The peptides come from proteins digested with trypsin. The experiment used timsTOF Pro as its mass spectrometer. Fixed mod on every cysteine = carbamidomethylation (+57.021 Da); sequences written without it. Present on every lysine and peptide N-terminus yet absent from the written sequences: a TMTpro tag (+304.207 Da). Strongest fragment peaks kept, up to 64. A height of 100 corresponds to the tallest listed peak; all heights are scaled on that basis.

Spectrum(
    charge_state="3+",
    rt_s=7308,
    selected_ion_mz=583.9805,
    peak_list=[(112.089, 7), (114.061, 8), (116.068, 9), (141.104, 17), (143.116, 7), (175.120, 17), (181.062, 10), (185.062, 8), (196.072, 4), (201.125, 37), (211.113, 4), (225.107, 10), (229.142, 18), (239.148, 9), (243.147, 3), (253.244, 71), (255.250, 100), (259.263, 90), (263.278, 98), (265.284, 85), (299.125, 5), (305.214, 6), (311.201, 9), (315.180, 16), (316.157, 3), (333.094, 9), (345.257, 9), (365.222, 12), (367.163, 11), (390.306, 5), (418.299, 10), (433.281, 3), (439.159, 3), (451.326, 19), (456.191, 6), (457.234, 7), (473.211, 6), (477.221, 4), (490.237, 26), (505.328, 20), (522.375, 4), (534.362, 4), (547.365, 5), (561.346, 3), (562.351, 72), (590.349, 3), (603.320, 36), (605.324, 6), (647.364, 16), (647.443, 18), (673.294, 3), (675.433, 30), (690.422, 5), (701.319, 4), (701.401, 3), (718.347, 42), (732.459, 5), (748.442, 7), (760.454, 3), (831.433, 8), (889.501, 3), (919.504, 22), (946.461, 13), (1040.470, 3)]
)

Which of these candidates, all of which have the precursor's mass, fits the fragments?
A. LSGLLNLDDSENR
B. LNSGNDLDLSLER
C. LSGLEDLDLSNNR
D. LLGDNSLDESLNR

Answer: C
Series b and y, matched ions: 5 for A, 2 for B, 11 for C and 2 for D.

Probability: 0.99
Peak identities:
* 175.12 = y1
* 305.21 = cleaved tag
* 390.31 = a1
* 418.30 = b1
* 473.21 = y4-17
* 490.24 = y4
* 505.33 = b2
* 534.36 = a3
* 562.35 = b3
* 603.32 = y5
* 647.44 = a4
* 675.43 = b4
* 701.32 = y6-17
* 718.35 = y6
* 831.43 = y7
* 919.50 = b6
* 946.46 = y8